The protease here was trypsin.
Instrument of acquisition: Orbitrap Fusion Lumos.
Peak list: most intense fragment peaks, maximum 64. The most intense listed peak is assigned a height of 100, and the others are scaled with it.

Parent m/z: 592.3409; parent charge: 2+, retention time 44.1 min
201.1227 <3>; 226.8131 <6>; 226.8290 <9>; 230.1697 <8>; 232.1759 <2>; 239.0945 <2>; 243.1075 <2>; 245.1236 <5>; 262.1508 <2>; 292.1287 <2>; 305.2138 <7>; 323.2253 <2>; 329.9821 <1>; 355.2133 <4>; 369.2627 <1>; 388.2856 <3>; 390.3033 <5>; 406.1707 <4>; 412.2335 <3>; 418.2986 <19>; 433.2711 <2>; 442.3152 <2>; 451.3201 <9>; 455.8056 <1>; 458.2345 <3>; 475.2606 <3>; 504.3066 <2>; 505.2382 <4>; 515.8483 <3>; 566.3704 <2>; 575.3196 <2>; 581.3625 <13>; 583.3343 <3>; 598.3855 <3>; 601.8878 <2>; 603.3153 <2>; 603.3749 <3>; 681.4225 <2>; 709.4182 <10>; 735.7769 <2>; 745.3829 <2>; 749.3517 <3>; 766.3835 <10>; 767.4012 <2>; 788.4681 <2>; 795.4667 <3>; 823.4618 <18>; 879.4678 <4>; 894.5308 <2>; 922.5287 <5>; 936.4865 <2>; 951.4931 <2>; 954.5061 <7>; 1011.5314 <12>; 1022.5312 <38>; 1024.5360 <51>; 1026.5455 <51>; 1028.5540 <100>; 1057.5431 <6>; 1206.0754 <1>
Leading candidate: [+304.2071]-LYQNVSR (0.99)
PTMs: a TMTpro tag on the N-terminus
Elemental formula: C46[13C]7H87N13[15N]2O15
Bond coverage: 5 of 6
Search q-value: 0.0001
Measured neutral mass: 1182.667 Da
Residues whose order the peaks leave open: S6-R7
What each peak is: 245.12 [y2-NH3] | 262.15 [y2] | 305.21 [tag ion] | 390.30 [a1] | 406.17 [int. YQN] | 418.30 [b1] | 458.23 [y4-NH3] | 475.26 [y4] | 505.24 [int. YQNV] | 581.36 [b2] | 583.33 [precursor-H2O(2+)] | 603.32 [y5] | 681.42 [a3] | 709.42 [b3] | 749.35 [y6-NH3] | 766.38 [y6] | 795.47 [a4] | 823.46 [b4] | 894.53 [a5] | 922.53 [b5]